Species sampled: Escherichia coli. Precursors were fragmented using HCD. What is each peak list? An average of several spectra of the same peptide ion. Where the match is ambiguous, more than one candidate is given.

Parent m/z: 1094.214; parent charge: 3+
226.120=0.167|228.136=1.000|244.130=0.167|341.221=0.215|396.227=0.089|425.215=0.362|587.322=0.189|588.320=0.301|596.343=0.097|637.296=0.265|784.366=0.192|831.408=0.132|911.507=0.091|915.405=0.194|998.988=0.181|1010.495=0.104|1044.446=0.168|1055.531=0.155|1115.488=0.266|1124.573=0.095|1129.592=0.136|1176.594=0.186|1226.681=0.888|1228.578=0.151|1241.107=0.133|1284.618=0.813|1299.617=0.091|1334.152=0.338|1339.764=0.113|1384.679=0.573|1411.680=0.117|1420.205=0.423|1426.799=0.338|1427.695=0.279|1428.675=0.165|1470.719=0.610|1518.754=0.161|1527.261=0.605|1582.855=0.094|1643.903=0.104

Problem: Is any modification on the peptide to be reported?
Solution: No modification to report.

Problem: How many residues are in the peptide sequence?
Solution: Peptide length = 29 residues.

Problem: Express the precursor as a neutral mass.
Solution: Neutral mass = 3 × (m/z − 1.00728) = 3279.620 Da.

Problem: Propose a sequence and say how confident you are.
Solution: VQLTATVSENQLGQRLDQALAEMFPDYSR
ID confidence: 99%
Lower-ranked matches: nothing close

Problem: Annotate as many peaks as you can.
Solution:
- b2, 228.136
- b3, 341.221
- y3, 425.215
- b6-18, 596.343
- y5, 637.296
- y6, 784.366
- y7, 915.405
- y17(2+), 998.988
- y8, 1044.446
- y18(2+), 1055.531
- y9, 1115.488
- y20(2+), 1176.594
- y10, 1228.578
- y21(2+), 1241.107
- y22(2+), 1284.618
- y11, 1299.617
- y23(2+), 1334.152
- y24(2+), 1384.679
- y25-17(2+), 1411.680
- y25(2+), 1420.205
- y26(2+), 1470.719
- y27-17(2+), 1518.754
- y27(2+), 1527.261

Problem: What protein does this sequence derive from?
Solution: Ribosomal large subunit pseudouridine synthase D (rluD, P33643), residues 5 to 33.

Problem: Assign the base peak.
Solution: The ion observed at m/z 228.136 is b2. It represents the first 2 residues (VQ), charge 1+.

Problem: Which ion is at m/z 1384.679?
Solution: The signal at m/z 1384.679 is annotated y24(2+): the last 24 residues (TVSENQLGQRLDQALAEMFPDYSR), charge 2+.